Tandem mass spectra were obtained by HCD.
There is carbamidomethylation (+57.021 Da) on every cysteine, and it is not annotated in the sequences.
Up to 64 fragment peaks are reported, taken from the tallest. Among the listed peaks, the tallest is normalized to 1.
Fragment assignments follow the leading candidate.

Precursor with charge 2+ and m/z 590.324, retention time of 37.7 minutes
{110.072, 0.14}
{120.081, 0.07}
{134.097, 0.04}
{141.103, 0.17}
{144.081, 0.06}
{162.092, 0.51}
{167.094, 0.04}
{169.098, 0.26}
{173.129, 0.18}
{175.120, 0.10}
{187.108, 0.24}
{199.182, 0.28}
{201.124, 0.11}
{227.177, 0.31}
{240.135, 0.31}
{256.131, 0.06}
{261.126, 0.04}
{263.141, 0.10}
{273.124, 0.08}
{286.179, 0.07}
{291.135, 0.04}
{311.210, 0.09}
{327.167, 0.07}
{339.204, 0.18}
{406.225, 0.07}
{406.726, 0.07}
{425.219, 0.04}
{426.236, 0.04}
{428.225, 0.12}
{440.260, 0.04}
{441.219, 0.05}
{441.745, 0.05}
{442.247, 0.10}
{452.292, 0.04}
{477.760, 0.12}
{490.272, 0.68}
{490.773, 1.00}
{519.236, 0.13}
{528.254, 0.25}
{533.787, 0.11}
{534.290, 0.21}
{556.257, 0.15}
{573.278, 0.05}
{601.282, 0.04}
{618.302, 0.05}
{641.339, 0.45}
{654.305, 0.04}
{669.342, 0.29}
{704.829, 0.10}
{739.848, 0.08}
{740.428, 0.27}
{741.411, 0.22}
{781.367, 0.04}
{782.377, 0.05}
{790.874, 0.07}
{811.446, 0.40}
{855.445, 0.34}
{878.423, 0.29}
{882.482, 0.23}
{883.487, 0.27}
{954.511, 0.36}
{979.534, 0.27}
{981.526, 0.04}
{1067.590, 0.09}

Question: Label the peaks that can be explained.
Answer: 175.120 is y1+ +R; 441.219 is y3+ +HE; 528.254 is y4+ +S; 641.339 is y5+ +I; 811.446 is y7+ +AV; 406.225 is y7++; 882.482 is y8+ +A; 441.745 is y8++; 979.534 is y9+ +P; 490.272 is y9++; 533.787 is y10++ +S; 201.124 is b2+ +LS; 173.129 is a2+; 240.135 is internal PAA; 256.131 is internal SPA; 327.167 is internal SPAA; 339.204 is internal PAAV; 452.292 is internal PAAVI; 110.072 is Imm-H; 406.726 is y7++ isotope

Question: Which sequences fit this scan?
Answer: LSPAAVISHER (prob. 0.90)

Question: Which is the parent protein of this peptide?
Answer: Thyroglobulin (TG, P01266), residues 2418 to 2428.

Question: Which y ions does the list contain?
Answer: y1, y3, y4, y5, y7, y8, y9 and y10.

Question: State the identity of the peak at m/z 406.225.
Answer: The peak at m/z 406.225 is the ion y7++, which here means the last 7 residues (AVISHER), charge 2+.